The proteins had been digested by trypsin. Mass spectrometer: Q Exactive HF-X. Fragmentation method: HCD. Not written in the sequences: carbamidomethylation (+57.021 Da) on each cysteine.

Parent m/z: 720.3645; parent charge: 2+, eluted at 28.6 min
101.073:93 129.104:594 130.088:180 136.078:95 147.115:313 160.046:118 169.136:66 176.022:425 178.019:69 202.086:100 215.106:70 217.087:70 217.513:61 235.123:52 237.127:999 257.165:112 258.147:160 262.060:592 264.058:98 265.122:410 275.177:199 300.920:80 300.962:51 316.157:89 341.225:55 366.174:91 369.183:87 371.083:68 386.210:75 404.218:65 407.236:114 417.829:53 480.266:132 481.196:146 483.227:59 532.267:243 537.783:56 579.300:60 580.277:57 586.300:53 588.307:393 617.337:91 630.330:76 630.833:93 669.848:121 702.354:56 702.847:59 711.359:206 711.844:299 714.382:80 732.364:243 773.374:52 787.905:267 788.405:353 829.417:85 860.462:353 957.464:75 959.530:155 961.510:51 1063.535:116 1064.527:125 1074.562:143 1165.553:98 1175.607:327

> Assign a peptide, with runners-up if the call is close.
TYTDVKDNVEQK
Reliability: 99%
Runners-up: none

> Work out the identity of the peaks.
101.073: Imm-Q | 129.104: y1-H2O | 130.088: y1-NH3 | 136.078: Imm-Y | 147.115: y1 | 215.106: internal DV | 217.087: internal TD | 237.127: a2 | 257.165: y2-H2O | 258.147: y2-NH3 | 265.122: b2 | 275.177: y2 | 316.157: internal TDV | 366.174: b3 | 386.210: y3-H2O | 404.218: y3 | 480.266: y8^2 | 481.196: b4 | 537.783: y9^2 | 579.300: y10-H2O^2 | 580.277: b5 | 588.307: y10^2 | 617.337: y5 | 669.848: y11^2 | 711.359: precursor-H2O^2 | 711.844: precursor-NH3^2 | 732.364: y6 | 860.462: y7 | 959.530: y8 | 1074.562: y9 | 1165.553: b10 | 1175.607: y10